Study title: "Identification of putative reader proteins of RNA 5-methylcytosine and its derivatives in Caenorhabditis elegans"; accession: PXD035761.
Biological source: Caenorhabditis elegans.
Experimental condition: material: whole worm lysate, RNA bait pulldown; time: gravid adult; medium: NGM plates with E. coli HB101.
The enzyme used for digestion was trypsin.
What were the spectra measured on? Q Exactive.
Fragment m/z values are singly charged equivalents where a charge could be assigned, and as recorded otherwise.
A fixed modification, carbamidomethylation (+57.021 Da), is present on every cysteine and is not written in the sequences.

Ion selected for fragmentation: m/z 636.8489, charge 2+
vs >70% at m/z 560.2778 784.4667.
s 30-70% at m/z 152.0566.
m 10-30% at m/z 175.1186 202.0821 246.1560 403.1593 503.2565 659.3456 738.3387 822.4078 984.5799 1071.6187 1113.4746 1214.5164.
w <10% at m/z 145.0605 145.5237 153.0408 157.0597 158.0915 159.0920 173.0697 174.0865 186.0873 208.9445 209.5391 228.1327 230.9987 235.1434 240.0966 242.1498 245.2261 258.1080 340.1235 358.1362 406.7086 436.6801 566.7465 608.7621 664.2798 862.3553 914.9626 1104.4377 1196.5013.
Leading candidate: NSSSLPVQSVVR (90%)
Modified residues: none | Elemental formula: C53H93N17O19 | Calculated monoisotopic mass: 1271.6834 Da | Precursor mass error: -0.1 ppm | Intensity explained: 32% | Bonds covered: 4 of 11 | From protein: Protein mel-28 (mel-28, Q18508) | Measured neutral mass: 1271.683 Da
Explained peaks: 158.09 [y(1)-NH3], 174.09 [a(2)], 175.12 [y(1)], 202.08 [b(2)], 358.14 [b(4)-H2O], 784.47 [y(7)], 984.58 [y(9)], 1071.62 [y(10)]